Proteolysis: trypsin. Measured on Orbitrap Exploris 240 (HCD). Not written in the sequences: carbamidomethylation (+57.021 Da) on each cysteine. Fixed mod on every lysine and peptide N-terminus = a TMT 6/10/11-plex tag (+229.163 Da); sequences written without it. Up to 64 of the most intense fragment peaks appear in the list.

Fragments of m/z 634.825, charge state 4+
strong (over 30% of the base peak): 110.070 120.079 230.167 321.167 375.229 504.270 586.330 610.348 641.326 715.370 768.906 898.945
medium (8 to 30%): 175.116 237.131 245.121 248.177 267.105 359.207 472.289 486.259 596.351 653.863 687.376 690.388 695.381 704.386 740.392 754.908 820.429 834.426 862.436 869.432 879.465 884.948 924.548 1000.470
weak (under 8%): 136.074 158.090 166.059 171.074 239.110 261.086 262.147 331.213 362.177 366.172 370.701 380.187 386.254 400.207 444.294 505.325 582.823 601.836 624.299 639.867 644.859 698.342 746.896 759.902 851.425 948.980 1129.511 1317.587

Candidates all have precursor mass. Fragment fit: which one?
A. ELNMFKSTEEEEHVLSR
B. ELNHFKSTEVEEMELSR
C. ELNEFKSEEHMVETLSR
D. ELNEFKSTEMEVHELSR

ELNEFKSTEMEVHELSR, listed as D.

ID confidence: very high, 99%
Assignments: 110.070 (imm(H)) | 641.326 (y5) | 504.270 (y4) | 768.906 (b9²⁺) | 321.167 (y5²⁺) | 898.945 (b11²⁺) | 715.370 (b4) | 230.167 (tag ion) | 610.348 (b6²⁺) | 375.229 (y3) | 120.079 (imm(F)) | 586.330 (b3) | 834.426 (b10²⁺) | 740.392 (y6) | 175.116 (y1) | 359.207 (b1) | 472.289 (b2) | 869.432 (y7) | 653.863 (b7²⁺) | 704.386 (b8²⁺) | 267.105 (int(HE)) | 695.381 (b8-H2O²⁺) | 1000.470 (y8) | 245.121 (y2-NH3) | 486.259 (y4-H2O) | 687.376 (a4) | 862.436 (b5) | 237.131 (int(VH)) | 239.110 (int(HE-CO)) | 624.299 (y5-NH3) | 1317.587 (y11) | 158.090 (y1-NH3) | 851.425 (y7-H2O) | 1129.511 (y9) | 759.902 (b9-H2O²⁺) | 262.147 (y2) | 644.859 (b7-H2O²⁺) | 366.172 (int(EVH)) | 362.177 (int(HEL-H2O)) | 331.213 (a1) | 698.342 (b4-NH3) | 370.701 (y6²⁺) | 601.836 (b6-NH3²⁺) | 261.086 (int(EM)) | 444.294 (a2) | 380.187 (int(HEL)) | 505.325 (int(FK))